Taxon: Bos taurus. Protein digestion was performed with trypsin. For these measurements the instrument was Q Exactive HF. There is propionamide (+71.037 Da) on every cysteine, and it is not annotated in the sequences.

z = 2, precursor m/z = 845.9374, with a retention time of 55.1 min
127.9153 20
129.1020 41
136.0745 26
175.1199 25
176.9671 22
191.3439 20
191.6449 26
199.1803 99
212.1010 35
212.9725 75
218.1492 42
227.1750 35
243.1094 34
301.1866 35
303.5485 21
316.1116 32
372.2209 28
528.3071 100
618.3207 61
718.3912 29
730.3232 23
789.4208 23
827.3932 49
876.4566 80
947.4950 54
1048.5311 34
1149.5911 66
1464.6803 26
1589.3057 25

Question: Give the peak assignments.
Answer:
* 218.1492 = y2 +AK
* 528.3071 = y5 +PNV
* 718.3912 = y6 +W[+3.9949]
* 789.4208 = y7 +A
* 876.4566 = y8 +S
* 947.4950 = y9 +A
* 1048.5311 = y10 +T
* 1149.5911 = y11 +T
* 1464.6803 = y14 +DAE
* 227.1750 = b2 +LI
* 129.1020 = y1-H2O
* 199.1803 = a2
* 212.1010 = int(PN)
* 316.1116 = int(DAE)

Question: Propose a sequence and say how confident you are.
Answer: LIDAETTASAW[+3.9949]PNVAK
Chance of being right: 90%
Other candidates: none close

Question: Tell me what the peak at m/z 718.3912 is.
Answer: The peak at m/z 718.3912 is the ion y6, which here means the last 6 residues (WPNVAK), charge 1+.

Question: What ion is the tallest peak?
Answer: m/z 528.3071: y5, the last 5 residues (PNVAK), charge 1+.

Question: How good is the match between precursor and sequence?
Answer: The deviation from the calculated m/z of 845.9360 is +1.7 ppm.